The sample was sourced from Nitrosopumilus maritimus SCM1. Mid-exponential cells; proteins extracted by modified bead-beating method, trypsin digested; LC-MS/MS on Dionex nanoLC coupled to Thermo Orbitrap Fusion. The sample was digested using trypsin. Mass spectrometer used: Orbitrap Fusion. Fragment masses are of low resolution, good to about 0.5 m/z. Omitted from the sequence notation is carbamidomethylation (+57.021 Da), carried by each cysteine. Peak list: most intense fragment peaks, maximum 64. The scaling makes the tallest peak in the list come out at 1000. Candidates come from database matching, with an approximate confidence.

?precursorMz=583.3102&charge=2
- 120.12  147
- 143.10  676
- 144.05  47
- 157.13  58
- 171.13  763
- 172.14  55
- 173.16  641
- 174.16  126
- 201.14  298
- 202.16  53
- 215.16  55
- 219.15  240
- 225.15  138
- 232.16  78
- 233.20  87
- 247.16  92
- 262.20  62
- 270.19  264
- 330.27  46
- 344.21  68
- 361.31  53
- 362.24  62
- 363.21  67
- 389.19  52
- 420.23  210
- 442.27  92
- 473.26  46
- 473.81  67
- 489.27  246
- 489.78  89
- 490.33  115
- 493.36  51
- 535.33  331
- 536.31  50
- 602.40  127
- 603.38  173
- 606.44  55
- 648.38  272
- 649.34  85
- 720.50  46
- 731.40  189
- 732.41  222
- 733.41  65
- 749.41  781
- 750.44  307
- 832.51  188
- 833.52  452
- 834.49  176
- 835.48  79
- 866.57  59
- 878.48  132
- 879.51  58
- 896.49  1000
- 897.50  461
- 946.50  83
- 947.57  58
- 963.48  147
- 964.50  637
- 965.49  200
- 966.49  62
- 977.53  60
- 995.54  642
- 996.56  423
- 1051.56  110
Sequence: AVVFTIDGTDK - confident
PTMs: none
Elemental formula: C52H84N12O18
Calculated monoisotopic mass: 1164.6027 Da
Error: +2.7 ppm
Intensity explained: 59%
Cleavages seen: 8 of 10
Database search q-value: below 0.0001
From protein: Short-chain dehydrogenase/reductase SDR (Nmar_1043, A9A3K7)
Protein positions: 354-364
Order not fixed by the main ion series: A1-V2, D10-K11
Assigned peaks:
- 120.12: imm. F
- 143.10: a2
- 171.13: b2
- 262.20: y2
- 270.19: b3
- 363.21: y3
- 420.23: y4
- 489.27: y9-H2O²⁺
- 535.33: y5
- 536.31: y5 M+1
- 603.38: a6
- 648.38: y6
- 649.34: y6 M+1
- 731.40: y7-H2O
- 732.41: y7-NH3
- 733.41: y7-NH3 M+1
- 749.41: y7
- 750.44: y7 M+1
- 878.48: y8-H2O
- 896.49: y8
- 897.50: y8 M+1
- 977.53: y9-H2O
- 995.54: y9
- 996.56: y9 M+1